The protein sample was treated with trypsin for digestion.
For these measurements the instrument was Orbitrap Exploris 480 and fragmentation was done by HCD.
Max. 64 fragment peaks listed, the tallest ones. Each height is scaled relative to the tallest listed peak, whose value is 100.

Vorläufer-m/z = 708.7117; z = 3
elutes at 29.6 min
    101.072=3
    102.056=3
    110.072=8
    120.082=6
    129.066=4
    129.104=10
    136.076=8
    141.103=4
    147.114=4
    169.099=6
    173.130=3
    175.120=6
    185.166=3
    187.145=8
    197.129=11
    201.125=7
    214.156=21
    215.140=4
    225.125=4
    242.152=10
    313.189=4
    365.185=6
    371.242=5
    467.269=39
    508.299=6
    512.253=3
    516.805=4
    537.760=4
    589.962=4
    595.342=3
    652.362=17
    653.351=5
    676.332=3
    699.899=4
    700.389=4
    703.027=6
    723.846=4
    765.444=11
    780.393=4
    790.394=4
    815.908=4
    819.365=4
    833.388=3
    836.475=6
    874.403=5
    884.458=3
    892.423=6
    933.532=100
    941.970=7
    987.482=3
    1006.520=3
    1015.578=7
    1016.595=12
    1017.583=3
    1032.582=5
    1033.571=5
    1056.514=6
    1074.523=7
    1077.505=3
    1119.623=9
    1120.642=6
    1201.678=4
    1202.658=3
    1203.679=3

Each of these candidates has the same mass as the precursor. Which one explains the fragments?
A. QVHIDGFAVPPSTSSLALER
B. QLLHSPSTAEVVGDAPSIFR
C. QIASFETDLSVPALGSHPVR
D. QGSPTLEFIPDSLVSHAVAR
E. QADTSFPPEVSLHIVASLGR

The answer is C, QIASFETDLSVPALGSHPVR.

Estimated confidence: 0.99
Fragment matches: 933.532 is y9; 467.269 is y9 2+; 214.156 is a2; 652.362 is y6; 765.444 is y7; 197.129 is int VP; 242.152 is b2; 1119.623 is y11; 110.072 is immonium H; 1074.523 is b10-H2O; 1015.578 is y10-NH3; 201.125 is int LS; 120.082 is immonium F; 169.099 is int PA; 508.299 is y4; 175.120 is y1; 703.027 is p-NH3 3+; 836.475 is y8; 892.423 is b8; 371.242 is y3; 874.403 is b8-H2O; 1032.582 is y10; 225.125 is b2-NH3; 516.805 is y10 2+; 313.189 is b3; 141.103 is int PA-CO; 595.342 is y5; 102.056 is immonium E; 987.482 is b9-H2O; 173.130 is int LS-CO; 676.332 is b6; 101.072 is a1